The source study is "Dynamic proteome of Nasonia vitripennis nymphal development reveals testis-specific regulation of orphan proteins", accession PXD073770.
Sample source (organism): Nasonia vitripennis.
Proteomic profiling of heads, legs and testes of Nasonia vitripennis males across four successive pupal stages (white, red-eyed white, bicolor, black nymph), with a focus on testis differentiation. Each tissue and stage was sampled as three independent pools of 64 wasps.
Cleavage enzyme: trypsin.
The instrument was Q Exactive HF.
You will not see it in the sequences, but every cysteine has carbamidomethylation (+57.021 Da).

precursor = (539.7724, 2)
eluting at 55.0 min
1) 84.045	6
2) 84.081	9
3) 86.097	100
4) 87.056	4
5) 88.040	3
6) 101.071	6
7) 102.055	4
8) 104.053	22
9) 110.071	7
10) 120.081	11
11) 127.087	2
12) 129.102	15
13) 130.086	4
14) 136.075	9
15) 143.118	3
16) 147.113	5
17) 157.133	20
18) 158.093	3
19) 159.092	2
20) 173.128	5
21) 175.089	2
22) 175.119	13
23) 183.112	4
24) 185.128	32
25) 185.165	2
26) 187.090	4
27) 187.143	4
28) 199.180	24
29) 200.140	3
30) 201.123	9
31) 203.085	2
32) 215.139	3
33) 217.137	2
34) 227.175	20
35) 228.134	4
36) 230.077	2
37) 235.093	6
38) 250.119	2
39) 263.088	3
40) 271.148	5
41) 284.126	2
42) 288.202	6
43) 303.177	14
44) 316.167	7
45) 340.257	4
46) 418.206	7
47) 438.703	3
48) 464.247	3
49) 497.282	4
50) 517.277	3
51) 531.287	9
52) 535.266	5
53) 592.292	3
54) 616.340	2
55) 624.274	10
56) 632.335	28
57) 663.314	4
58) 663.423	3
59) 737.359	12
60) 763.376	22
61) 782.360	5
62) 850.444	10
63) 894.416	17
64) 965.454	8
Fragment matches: 86.097 (immonium L/I); 185.128 (b2); 632.335 (y6); 104.053 (immonium M); 763.376 (y7); 157.133 (a2); 894.416 (y8); 303.177 (y3); 175.119 (y1); 531.287 (y5); 965.454 (y9); 316.167 (b3); 418.206 (y4); 235.093 (MM-28 internal); 187.143 (TL-28 internal); 438.703 (y8-18(2+)); 88.040 (immonium D); 263.088 (MM internal); 158.093 (y1-17); 215.139 (TL internal); 175.089 (AM-28 internal); 203.085 (AM internal)
Interpretation: IAMMTLDAGR [high, 99%]
PTMs: none; Calculated mass: 1077.5311 Da; Intensity explained: 57%; Cleavages seen: 8 of 9; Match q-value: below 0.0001; Protein: Short-chain specific acyl-CoA dehydrogenase, mitochondrial (A0A7M6UVL9); Taxon: Nasonia vitripennis; Order not shown by the fragments: A8-G9
Probable co-eluting peptide: LLILCTTSR [z=2] - 227.175 (b2); 340.257 (b3); 464.247 (y4); 624.274 (y5); 737.359 (y6); 850.444 (y7)